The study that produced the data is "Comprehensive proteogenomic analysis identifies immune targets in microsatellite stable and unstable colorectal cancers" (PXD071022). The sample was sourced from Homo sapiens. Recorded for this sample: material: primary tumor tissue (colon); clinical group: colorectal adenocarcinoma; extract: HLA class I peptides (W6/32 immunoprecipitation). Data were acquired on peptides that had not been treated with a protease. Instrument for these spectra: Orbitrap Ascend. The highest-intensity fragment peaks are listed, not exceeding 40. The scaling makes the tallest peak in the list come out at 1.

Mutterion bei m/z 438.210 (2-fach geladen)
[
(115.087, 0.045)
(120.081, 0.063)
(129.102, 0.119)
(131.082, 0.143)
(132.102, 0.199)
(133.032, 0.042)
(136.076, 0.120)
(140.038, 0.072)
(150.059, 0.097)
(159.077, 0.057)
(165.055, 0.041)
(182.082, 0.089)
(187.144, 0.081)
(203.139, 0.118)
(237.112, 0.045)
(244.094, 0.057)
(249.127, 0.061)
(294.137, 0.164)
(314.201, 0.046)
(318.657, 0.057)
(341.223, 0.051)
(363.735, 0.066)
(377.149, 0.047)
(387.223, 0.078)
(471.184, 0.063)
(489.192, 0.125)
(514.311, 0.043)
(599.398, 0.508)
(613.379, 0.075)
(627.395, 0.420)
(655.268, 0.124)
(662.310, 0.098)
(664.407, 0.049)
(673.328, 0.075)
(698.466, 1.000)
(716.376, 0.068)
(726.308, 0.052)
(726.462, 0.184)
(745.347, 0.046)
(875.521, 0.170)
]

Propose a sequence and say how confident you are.
SADQSPSAL (prob. 99%)

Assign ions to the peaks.
y1 132.102
y2 203.139
y4 387.223
b2 159.077
b5 489.192
b5-H2O 471.184
b7-H2O 655.268
b8-H2O 726.308
a2 131.082

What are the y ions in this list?
y1, y2 and y4.

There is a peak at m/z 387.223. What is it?
The signal at m/z 387.223 corresponds to y4, namely the last 4 residues (PSAL), charge 1+.